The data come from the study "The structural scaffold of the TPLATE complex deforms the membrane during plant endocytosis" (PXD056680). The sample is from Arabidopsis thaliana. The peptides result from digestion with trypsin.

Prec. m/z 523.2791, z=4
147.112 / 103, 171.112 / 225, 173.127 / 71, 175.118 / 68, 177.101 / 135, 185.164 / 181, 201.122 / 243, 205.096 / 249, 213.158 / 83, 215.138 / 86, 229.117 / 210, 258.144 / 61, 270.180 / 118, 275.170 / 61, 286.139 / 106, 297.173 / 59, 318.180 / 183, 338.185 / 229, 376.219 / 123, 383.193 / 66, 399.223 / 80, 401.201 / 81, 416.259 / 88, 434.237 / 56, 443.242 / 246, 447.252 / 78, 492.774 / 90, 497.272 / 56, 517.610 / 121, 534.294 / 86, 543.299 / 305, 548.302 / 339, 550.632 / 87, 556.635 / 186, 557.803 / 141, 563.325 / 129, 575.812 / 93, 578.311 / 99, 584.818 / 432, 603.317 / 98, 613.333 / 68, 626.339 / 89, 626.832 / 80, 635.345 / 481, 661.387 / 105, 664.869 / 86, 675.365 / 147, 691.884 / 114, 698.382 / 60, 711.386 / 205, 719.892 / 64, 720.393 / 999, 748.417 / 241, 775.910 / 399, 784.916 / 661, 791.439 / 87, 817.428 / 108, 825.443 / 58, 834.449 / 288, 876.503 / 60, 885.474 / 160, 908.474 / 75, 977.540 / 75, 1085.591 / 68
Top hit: FGIVEGLM[+57.0215]TTVHSITATQK
How sure: low
Could also be: FGIVE[+57.0215]GLMTTVHSITATQK (very low)
Neutral mass: 2089.087 Da
Peak labels, assuming the first:
- y1+, 147.112
- a2+, 177.101
- b2+, 205.096
- y2-NH3+, 258.144
- GIV internal, 270.180
- y2+, 275.170
- VEG internal, 286.139
- b3+, 318.180
- y3+, 376.219
- GIVE internal, 399.223
- y8-H2O++, 434.237
- y8++, 443.242
- y4+, 447.252
- y9++, 492.774
- y10-H2O++, 534.294
- y10++, 543.299
- y5+, 548.302
- y11-H2O++, 584.818
- b6+, 603.317
- y6+, 661.387
- b7-H2O+, 698.382
- y7+, 748.417
- y8+, 885.474
- b17++, 908.474
- y10+, 1085.591